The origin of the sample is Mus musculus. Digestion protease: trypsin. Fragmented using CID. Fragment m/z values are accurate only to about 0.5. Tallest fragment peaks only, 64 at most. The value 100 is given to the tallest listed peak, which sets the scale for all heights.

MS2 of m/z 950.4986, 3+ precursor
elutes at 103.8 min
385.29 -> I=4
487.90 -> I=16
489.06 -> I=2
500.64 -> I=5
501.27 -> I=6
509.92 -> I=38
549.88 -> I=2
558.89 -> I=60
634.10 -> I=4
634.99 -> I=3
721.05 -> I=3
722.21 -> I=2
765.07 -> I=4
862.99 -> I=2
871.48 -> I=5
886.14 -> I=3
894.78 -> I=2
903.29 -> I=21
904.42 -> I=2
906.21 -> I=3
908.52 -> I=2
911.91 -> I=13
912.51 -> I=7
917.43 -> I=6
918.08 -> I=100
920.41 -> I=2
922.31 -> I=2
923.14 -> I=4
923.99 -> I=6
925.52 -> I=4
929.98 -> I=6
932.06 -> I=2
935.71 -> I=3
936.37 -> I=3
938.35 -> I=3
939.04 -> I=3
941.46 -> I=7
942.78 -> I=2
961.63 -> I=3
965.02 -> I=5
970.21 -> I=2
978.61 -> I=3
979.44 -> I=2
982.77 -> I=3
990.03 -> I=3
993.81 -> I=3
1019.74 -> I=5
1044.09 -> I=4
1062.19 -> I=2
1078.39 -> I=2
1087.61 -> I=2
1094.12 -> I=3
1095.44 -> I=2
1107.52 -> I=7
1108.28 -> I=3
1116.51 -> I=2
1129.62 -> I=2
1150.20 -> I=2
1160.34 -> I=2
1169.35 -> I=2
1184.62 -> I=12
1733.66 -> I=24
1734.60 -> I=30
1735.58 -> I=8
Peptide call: [TMT6plex]-LAWVGDVFTTTPTDPRPLTS[Phospho]PLR [likely] or [TMT6plex]-LAWVGDVFTTTPTDPRPLT[Phospho]SPLR [long shot]
From protein: Protein PRRC2A (Prrc2a, Q7TSC1); Location: 789-811; Taxon: Mus musculus; Measured neutral mass: 2848.474 Da
Ion assignments, assuming the first: 385.29 (y3), 509.92 (y9-H3PO4++), 558.89 (y9++), 871.48 (b6), 918.08 (prec-H3PO4+++), 990.03 (y17++), 1019.74 (y8), 1116.51 (y9), 1184.62 (b20-H3PO4++), 1733.66 (b14), 1734.60 (b14 13C)